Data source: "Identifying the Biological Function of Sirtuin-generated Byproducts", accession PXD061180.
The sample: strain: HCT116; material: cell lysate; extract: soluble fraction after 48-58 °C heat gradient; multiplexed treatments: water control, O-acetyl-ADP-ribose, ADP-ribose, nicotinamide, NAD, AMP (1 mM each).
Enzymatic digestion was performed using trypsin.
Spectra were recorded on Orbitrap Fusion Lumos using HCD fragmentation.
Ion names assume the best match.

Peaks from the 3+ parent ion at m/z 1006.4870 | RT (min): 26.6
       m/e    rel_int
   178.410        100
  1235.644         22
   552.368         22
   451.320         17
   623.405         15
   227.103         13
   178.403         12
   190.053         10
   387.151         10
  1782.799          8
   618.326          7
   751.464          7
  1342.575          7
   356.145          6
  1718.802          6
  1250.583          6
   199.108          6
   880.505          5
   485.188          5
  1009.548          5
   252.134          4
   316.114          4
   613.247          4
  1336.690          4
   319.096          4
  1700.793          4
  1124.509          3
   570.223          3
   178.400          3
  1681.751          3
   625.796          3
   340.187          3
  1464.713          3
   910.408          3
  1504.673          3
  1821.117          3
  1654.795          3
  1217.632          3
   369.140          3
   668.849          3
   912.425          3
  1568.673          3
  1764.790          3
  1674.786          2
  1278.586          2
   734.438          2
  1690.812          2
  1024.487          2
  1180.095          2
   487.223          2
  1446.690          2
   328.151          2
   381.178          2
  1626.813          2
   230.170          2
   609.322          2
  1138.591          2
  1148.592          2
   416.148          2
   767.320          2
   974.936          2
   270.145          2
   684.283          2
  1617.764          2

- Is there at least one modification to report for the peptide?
  Yes - acetylation on the N-terminus, oxidation on M1, oxidation on M11 and a TMTpro tag on K24.

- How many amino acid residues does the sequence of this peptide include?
  Length: 24 residues.

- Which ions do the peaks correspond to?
  451.320	y1 +K[+304.2071]
552.368	y2 +T
623.405	y3 +A
751.464	y4 +Q
880.505	y5 +E
1009.548	y6 +E
1138.591	y7 +E
1235.644	y8 +P
618.326	y8(2+)
1336.690	y9 +T
668.849	y9(2+)
1180.095	y18(2+)
190.053	b1 +[+42.0106]-M[+15.9949]
319.096	b2 +E
416.148	b3 +P
912.425	b8
1124.509	b10 +PD
1342.575	b12 +M[+15.9949]A
1568.673	b14 +PE
1681.751	b15 +L
1782.799	b16 +T
734.438	y4-17
1217.632	y8-18
609.322	y8-18(2+)
570.223	b5-18
1278.586	b12-64
1504.673	b14-64
1617.764	b15-64
1718.802	b16-64
1764.790	b16-18
199.108	TP internal
227.103	EP internal
252.134	PAT-18 internal
270.145	PAT internal
328.151	TPE internal
340.187	PEL internal
356.145	PEE internal
369.140	EEQ-18 internal
387.151	EEQ internal
485.188	PEEE internal
613.247	PEEEQ internal
684.283	PEEEQA internal

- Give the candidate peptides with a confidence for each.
  1. [+42.0106]-M[+15.9949]EPATAPRPDM[+15.9949]APELTPEEEQATK[+304.2071] | 99%

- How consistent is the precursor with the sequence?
  The error is +2.0 ppm, given a calculated m/z of 1006.4849.

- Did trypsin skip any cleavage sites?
  None were missed.

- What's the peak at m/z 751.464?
  You are looking at y4 at m/z 751.464, which corresponds to the last 4 residues (QATK), charge 1+.

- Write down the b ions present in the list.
  b1, b2, b3, b8, b10, b12, b14, b15 and b16.